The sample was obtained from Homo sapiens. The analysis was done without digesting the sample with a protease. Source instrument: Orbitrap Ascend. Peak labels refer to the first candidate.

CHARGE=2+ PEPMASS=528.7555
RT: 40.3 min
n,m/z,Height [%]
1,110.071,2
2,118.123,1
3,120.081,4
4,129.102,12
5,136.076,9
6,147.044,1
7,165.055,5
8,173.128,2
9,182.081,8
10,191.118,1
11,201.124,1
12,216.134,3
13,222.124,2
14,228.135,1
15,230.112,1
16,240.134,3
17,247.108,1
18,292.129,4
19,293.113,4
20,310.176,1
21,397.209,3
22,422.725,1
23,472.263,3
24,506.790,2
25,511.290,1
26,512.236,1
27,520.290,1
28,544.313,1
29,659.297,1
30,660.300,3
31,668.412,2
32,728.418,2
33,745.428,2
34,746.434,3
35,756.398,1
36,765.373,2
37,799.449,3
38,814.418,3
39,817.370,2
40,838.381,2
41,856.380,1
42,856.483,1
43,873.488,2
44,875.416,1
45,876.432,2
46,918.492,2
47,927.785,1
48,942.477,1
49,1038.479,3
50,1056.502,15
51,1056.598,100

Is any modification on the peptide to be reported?
Yes. Mods: cyclisation to pyroglutamate on the N-terminus.

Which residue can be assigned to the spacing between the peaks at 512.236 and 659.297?
Subtraction gives 147.061, which matches the residue mass of phenylalanine (F) (147.068).

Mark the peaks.
120.08 immonium F, 136.08 immonium Y, 182.08 y1, 222.12 b2-H2O, 240.13 b2, 310.18 y2, 397.21 y3, 512.24 y4, 659.30 y5, 660.30 b6, 817.37 y7, 1056.50 precursor

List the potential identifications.
(pyro)-QKGTFDSKY
Confidence: firm

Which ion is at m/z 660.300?
For m/z 660.300, the assignment is b6: the first 6 residues (QKGTFD), charge 1+.

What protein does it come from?
Ribosome production factor 1 (RPF1, Q9H9Y2), residues 320 to 328.

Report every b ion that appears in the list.
b2 and b6.